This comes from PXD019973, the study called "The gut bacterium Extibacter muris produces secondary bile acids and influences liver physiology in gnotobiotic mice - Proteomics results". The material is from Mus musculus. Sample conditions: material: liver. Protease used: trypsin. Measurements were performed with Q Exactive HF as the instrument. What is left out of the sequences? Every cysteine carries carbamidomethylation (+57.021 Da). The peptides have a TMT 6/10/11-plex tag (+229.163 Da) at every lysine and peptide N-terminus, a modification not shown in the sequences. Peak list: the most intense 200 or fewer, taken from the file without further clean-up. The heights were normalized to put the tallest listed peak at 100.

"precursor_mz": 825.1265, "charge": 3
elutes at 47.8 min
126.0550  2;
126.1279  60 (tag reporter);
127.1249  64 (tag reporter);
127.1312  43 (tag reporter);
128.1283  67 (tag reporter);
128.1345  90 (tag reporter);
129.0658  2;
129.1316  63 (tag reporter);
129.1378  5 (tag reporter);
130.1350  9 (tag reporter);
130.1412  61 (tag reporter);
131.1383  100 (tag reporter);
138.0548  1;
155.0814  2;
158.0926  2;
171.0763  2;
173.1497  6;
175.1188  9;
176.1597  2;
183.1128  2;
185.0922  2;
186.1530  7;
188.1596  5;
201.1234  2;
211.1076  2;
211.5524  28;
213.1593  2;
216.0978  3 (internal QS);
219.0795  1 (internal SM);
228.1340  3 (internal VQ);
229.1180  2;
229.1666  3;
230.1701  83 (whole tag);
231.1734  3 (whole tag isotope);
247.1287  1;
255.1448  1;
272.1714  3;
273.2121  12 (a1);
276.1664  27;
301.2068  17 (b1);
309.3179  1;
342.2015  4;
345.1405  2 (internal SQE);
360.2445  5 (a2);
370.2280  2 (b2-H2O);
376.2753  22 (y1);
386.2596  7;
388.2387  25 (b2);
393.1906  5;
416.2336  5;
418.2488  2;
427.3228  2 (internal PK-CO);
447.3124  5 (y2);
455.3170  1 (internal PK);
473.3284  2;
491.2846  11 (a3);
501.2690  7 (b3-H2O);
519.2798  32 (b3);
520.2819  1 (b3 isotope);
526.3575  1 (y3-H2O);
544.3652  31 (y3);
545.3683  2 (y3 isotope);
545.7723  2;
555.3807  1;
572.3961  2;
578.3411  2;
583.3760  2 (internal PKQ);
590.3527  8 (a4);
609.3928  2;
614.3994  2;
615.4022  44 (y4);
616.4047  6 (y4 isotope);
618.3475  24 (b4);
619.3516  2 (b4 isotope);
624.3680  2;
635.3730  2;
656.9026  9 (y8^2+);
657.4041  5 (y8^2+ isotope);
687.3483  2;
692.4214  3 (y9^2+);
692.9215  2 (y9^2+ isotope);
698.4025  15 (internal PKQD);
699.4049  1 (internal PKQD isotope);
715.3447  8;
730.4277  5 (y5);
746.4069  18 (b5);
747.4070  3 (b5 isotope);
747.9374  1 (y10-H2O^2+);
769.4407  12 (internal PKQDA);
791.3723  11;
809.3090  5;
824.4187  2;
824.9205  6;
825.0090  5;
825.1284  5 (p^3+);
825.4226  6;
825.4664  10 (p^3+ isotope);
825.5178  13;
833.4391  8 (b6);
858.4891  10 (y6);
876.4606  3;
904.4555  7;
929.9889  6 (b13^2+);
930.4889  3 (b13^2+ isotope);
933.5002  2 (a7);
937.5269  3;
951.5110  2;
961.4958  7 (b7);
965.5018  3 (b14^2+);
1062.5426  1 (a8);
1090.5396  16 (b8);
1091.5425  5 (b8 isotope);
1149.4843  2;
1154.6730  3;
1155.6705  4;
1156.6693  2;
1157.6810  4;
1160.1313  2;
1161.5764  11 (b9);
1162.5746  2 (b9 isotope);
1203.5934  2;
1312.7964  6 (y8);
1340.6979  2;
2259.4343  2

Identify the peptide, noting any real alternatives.
ASMVQSQEAPKQDAPAK - 99%

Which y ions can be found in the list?
y1, y2, y3, y4, y5, y6, y8 and y9.

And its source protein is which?
Ribosome-binding protein 1 (Rrbp1, Q99PL5), residues 813 to 829.